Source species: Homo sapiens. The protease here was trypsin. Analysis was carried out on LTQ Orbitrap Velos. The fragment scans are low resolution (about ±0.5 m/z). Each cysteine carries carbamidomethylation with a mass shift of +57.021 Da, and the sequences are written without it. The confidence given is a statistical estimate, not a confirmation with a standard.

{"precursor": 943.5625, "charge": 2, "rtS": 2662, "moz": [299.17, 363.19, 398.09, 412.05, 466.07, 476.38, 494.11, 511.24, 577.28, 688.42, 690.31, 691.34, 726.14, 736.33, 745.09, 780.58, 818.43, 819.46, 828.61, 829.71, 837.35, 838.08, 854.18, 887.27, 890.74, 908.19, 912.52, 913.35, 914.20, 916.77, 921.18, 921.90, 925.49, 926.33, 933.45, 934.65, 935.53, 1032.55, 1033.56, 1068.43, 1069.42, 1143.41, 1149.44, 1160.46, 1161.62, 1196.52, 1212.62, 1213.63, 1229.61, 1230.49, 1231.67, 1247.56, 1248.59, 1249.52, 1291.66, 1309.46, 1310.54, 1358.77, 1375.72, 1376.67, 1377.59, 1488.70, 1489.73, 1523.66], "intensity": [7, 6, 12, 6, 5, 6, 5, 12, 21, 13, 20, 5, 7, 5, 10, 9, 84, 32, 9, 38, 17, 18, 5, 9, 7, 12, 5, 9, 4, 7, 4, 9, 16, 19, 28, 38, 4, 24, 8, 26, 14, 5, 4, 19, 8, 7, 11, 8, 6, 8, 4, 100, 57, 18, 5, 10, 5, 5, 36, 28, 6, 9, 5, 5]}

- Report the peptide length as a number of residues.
  17 residues.

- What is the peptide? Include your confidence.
  IVNALKSQVDKLTLTSR
Confidence: confident
Not ruled out: none

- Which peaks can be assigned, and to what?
  y11: 1247.56
y7: 818.43
y11 iso1: 1248.59
prec-H2O^2: 934.65
y12: 1375.72
y7 iso1: 819.46
y12 iso1: 1376.67
y8: 933.45
b10: 1068.43
y9: 1032.55
y5: 577.28
y6: 690.31
y10: 1160.46
b8-NH3 or y15^2: 837.35
a9: 925.49
b10 iso1: 1069.42
y12^2: 688.42
b5: 511.24
b4: 398.09
y13^2: 745.09
y13: 1488.70
y16^2: 887.27
y15-H2O^2: 828.61
y14^2: 780.58
y9 iso1: 1033.56
y10 iso1: 1161.62
y11-NH3: 1230.49
a3: 299.17
b11: 1196.52
y11-H2O: 1229.61
y4: 476.38
y3: 363.19
y6 iso1: 691.34
y13 iso1: 1489.73
b12-H2O: 1291.66
b5-NH3: 494.11
y12-NH3: 1358.77
y11-NH3 iso1: 1231.67